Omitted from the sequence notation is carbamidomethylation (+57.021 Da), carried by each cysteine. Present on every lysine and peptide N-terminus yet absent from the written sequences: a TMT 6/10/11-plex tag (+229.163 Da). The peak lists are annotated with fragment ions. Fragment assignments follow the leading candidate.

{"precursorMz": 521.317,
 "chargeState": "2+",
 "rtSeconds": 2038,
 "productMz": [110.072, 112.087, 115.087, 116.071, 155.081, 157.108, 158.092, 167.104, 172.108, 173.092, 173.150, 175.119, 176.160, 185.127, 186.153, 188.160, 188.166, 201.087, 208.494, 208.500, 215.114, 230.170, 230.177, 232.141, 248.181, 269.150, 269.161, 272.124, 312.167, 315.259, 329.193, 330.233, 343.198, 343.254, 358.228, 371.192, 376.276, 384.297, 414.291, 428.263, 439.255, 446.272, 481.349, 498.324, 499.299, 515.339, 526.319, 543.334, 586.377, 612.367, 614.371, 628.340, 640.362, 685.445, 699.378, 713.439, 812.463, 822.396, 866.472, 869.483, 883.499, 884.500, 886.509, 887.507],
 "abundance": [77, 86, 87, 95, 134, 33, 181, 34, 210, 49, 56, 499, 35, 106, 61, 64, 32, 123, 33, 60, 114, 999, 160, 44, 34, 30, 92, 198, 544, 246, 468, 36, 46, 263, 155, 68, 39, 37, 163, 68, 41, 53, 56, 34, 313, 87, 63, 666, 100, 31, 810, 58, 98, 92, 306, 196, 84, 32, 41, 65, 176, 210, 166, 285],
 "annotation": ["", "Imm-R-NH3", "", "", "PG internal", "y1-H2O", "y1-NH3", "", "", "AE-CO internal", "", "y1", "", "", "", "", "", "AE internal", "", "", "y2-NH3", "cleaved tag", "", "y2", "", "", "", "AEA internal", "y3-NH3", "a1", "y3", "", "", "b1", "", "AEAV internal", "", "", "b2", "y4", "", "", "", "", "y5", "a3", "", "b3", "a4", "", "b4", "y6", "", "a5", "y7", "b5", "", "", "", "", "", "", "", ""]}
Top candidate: IAEAVPGR
Conf.: 99%
Mods: only the fixed ones | Chemical formula: C43[13C]4H81N12[15N]O13 | Monoisotopic mass: 1040.6181 Da | Share of listed intensity explained: 70% | Bond coverage: 7 of 7 | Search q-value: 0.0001 | From protein: DnaJ homolog subfamily C member 2 (DNAJC2, Q99543) | Protein's organism: Homo sapiens

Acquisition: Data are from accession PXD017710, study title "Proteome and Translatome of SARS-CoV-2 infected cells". Biological source: Homo sapiens. Sample conditions: run type: fraction series; material: cells; fraction: 3. Protease for the digest: trypsin. MS/MS on Q Exactive HF, fragmentation by HCD.